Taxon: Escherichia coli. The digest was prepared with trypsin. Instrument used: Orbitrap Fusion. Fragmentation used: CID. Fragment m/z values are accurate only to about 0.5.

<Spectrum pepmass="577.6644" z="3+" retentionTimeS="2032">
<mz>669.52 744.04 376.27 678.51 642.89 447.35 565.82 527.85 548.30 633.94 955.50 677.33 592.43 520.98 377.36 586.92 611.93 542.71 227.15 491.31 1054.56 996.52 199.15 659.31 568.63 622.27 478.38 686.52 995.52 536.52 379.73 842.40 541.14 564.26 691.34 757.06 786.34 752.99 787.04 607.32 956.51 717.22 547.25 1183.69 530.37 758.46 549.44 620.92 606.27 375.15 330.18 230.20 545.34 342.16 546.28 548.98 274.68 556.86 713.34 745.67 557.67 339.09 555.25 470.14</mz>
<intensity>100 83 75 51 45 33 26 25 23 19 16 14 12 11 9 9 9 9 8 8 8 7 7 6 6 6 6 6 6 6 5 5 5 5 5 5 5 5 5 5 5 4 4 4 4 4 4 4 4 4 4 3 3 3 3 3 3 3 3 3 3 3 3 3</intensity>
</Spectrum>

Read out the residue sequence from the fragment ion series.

Precursor record: m/z 577.6644 | charge 3+ | neutral mass 1729.971 Da.

y ions in order from the C-terminus, measured from water plus a proton (19.018):
y1 376.27: +357.25 = K(+229.16)
y2 447.35: +71.08 = A
y3 548.30: +100.95 = T
y4 677.33: +129.03 = E
Subtract the last y ion from the whole peptide (MH+): 1053.65 = a gap (residues unknown)

b series, read from the N-terminus, beginning at a proton (1.007):
b2 227.15: +226.14 = a mass that would fit E + P, or L/I + L/I
b3 342.16: +115.01 = D
b ion 713.34: +371.18 = a gap (residues unknown)
b ion 842.40: +129.06 = E
b ion 955.50: +113.10 = L/I
b ion 1054.56: +99.06 = V
b ion 1183.69: +129.13 = E
MH+ less water exceeds the last b ion by 529.28, corresponding to a gap (residues unknown)

Sequence with mass gaps: [226.14]D[371.18]ELVETAK[TMT6plex]. Each L may be isoleucine.

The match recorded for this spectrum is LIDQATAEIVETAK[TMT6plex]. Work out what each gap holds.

LI weighs 226.168, for the gap of 226.14.
QATA weighs 371.180, for the gap of 371.18.
Its calculated mass is 1729.966 Da, and the precursor gives 1729.971.

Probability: 99%
Peak identities: a2 = 199.15; b2 = 227.15; y3++ = 274.68; b3 = 342.16; y1 = 376.27; y1 M+1 = 377.36; y2 = 447.35; b9++ = 478.38; b10++ = 527.85; y3-H2O = 530.37; y8++ = 545.34; y3 = 548.30; y9-H2O++ = 586.92; b11++ = 592.43; b12-H2O++ = 633.94; b12++ = 642.89; b13-H2O++ = 669.52; y4 = 677.33; b13++ = 678.51; b7 = 713.34; y12-H2O++ = 744.04; y12++ = 752.99; y5-H2O = 758.46; b8 = 842.40; b9 = 955.50; b9 M+1 = 956.51; b10 = 1054.56; b11 = 1183.69